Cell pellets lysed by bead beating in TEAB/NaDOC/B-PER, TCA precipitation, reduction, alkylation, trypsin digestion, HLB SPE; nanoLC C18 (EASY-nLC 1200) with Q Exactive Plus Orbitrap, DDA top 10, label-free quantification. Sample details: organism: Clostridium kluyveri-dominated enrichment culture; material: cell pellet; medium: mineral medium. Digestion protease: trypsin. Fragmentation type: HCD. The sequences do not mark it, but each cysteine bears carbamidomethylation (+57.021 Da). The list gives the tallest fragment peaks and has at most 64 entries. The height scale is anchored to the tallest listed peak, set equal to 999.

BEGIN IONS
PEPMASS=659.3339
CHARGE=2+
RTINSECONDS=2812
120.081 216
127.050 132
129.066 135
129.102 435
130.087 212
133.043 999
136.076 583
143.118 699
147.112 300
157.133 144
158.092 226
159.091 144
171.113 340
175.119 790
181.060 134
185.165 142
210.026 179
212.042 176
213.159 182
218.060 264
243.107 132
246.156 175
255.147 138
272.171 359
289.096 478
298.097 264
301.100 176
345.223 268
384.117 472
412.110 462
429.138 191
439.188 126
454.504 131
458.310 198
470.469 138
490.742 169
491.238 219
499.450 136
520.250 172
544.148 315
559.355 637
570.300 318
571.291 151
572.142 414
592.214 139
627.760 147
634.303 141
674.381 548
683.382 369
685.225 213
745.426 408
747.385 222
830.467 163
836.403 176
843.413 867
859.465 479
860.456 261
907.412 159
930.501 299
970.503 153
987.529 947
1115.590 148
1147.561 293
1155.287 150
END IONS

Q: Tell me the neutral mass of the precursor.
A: Multiplying (m/z − 1.00728) by 2 gives a neutral mass of 1316.653 Da.

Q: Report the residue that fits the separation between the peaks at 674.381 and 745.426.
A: With a residue mass of 71.037, alanine (A) matches the gap of 71.045.

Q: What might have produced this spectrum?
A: GICGANADTIVAR
Conf.: 99%

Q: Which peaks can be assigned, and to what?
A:
133.043,imm. C(cam)
143.118,a2
158.092,y1-NH3
171.113,b2
175.119,y1
243.107,internal-GAN
246.156,y2
289.096,internal-CGA
345.223,y3
458.310,y4
559.355,y5
674.381,y6
745.426,y7
859.465,y8
930.501,y9
970.503,y10-NH3
987.529,y10
1147.561,y11

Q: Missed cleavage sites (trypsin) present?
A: No, none.

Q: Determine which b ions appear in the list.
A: b2.

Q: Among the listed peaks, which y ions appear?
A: y1, y2, y3, y4, y5, y6, y7, y8, y9, y10 and y11.

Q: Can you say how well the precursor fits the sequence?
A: The deviation from the calculated m/z of 659.3326 is +1.9 ppm.